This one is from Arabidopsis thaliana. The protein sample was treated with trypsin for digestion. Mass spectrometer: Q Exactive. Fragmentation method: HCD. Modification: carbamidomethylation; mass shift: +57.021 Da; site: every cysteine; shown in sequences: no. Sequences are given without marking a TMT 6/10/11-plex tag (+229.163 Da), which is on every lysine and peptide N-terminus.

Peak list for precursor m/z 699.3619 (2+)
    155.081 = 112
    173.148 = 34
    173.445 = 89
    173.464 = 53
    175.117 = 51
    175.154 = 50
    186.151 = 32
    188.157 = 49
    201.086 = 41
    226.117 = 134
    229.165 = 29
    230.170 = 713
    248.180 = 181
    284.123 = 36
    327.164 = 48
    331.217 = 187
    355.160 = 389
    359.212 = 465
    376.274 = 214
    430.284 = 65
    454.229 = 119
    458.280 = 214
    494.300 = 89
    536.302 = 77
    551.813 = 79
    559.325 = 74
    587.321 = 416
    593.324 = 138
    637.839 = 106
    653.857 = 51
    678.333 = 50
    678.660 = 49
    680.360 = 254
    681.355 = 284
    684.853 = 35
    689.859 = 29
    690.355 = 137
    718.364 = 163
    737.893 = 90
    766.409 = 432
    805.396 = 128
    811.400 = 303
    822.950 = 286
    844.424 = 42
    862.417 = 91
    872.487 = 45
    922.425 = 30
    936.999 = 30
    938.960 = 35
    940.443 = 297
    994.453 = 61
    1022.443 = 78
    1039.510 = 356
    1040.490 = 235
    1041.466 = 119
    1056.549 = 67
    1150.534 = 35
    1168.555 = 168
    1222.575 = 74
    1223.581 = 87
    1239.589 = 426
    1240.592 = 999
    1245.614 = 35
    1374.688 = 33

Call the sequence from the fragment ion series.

The precursor's neutral mass is 1396.709 Da, given m/z 699.3619 and charge 2+.

Stepping through the y ions from the C-terminus, beginning from water plus a proton (19.018):
y1 376.274: +357.256 = K(+229.16)
y2 536.302: +160.028 = C(+57.02)
y3 593.324: +57.022 = G
y4 680.360: +87.036 = S
y5 811.400: +131.040 = M
y6 940.443: +129.043 = E
y7 1039.510: +99.067 = V
End of the y ladder to MH+: 358.21 = E with the terminal +229.16

The b series goes from the N-terminus, and its starting value is a proton (1.007):
b1 359.212: +358.205 = E with the terminal +229.16
b2 458.280: +99.068 = V
b3 587.321: +129.041 = E
b4 718.364: +131.043 = M
b5 805.396: +87.032 = S
b6 862.417: +57.021 = G
b7 1022.443: +160.026 = C(+57.02)
The whole peptide (MH+ - H2O) lies 357.26 above the last b ion, matching K(+229.16)

Matched peptide: EVEMSGCK. Calculated mass: 1396.710 Da.

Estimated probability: 99%
Peak labels: 230.170 is intact tag, 331.217 is a1, 359.212 is b1, 376.274 is y1, 430.284 is a2, 458.280 is b2, 536.302 is y2, 559.325 is a3, 587.321 is b3, 593.324 is y3, 680.360 is y4, 690.355 is prec-H2O^2+, 718.364 is b4, 805.396 is b5, 811.400 is y5, 862.417 is b6, 922.425 is y6-H2O, 940.443 is y6, 994.453 is a7, 1022.443 is b7, 1039.510 is y7